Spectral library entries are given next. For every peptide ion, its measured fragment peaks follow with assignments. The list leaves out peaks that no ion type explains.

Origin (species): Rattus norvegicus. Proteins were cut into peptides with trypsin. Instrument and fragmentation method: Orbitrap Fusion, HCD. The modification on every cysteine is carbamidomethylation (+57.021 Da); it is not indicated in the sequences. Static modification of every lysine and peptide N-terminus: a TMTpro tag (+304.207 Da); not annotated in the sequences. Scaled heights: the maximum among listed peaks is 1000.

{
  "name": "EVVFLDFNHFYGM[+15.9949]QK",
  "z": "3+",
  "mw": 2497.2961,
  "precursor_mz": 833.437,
  "m_z": [120.081, 136.076, 229.118, 257.140, 285.134, 305.214, 376.186, 406.262, 434.257, 451.320, 533.326, 562.351, 579.378, 614.383, 632.393, 719.435, 779.464, 882.501, 892.547, 1007.573, 1029.567, 1154.639, 1268.684],
  "int": [800, 181, 123, 164, 114, 753, 167, 192, 489, 1000, 404, 127, 192, 353, 700, 346, 555, 371, 146, 564, 170, 128, 382],
  "annotation": ["immonium F", "immonium Y", "int. LD", "int. HF-CO", "int. HF", "whole tag", "int. FLD", "a_1", "b_1", "y_1", "b_2", "y_2-NH3", "y_2", "b_3-H2O", "b_3", "y_4-CH4SO", "b_4", "y_5-CH4SO", "b_5", "b_6", "y_6-CH4SO", "b_7", "b_8"]
}
Chance of being right: 99%

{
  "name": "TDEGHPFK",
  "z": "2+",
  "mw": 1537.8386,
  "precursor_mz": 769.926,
  "m_z": [305.214, 324.130, 406.262, 451.320, 521.289, 598.388, 622.337, 650.331, 695.441, 707.353, 814.489, 816.417, 826.400, 844.411, 889.521, 1018.563, 1060.536, 1088.529],
  "int": [114, 26, 84, 472, 402, 154, 60, 169, 1000, 253, 50, 382, 33, 397, 50, 43, 33, 32],
  "annotation": ["whole tag", "int. EGH", "b_1", "y_1", "b_2", "y_2", "a_3", "b_3", "y_3", "b_4", "y_4-H2O", "a_5", "b_5-H2O", "b_5", "y_5", "y_6", "a_7", "b_7"]
}
Chance of being right: 98%

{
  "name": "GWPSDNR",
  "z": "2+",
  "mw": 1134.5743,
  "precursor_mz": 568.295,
  "m_z": [158.092, 159.092, 175.119, 272.135, 289.162, 300.119, 305.214, 362.236, 387.161, 414.161, 520.321, 548.315, 571.247, 588.274, 847.427],
  "int": [70, 42, 277, 363, 1000, 31, 66, 203, 29, 59, 140, 193, 101, 78, 60],
  "annotation": ["y_1-NH3", "immonium W", "y_1", "y_2-NH3", "y_2", "int. PSD", "whole tag", "b_1", "y_3-NH3", "int. PSDN", "a_2", "b_2", "y_5-NH3", "y_5", "b_5"]
}
Chance of being right: 95%

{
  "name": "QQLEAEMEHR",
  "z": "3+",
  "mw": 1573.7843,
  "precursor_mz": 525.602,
  "m_z": [158.092, 175.119, 305.214, 312.178, 405.277, 433.273, 441.220, 533.337, 561.331, 572.261, 674.416, 701.304, 772.340, 901.384],
  "int": [151, 1000, 535, 314, 91, 562, 66, 84, 519, 161, 66, 87, 197, 80],
  "annotation": ["y_1-NH3", "y_1", "whole tag", "y_2", "a_1", "b_1", "y_3", "a_2", "b_2", "y_4", "b_3", "y_5", "y_6", "y_7"]
}
Chance of being right: 99%

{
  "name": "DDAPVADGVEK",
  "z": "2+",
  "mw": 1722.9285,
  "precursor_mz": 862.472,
  "m_z": [169.133, 197.128, 268.165, 305.214, 383.192, 420.241, 451.319, 517.257, 535.268, 562.352, 578.310, 580.362, 606.305, 679.430, 703.358, 736.452, 774.431, 802.426, 851.479, 873.463, 922.516, 988.490, 1045.512, 1118.637, 1144.580, 1189.673, 1273.622],
  "int": [36, 27, 34, 138, 69, 265, 407, 25, 1000, 51, 72, 235, 412, 45, 96, 476, 78, 155, 98, 78, 122, 220, 67, 131, 45, 68, 34],
  "annotation": ["int. PV-CO", "int. PV", "int. APV", "whole tag", "int. DAPV", "b_1", "y_1", "b_2-H2O", "b_2", "y_2-H2O", "a_3", "y_2", "b_3", "y_3", "b_4", "y_4", "a_5", "b_5", "y_5", "b_6", "y_6", "b_7", "b_8", "y_8", "b_9", "y_9", "b_10"]
}
Chance of being right: 99%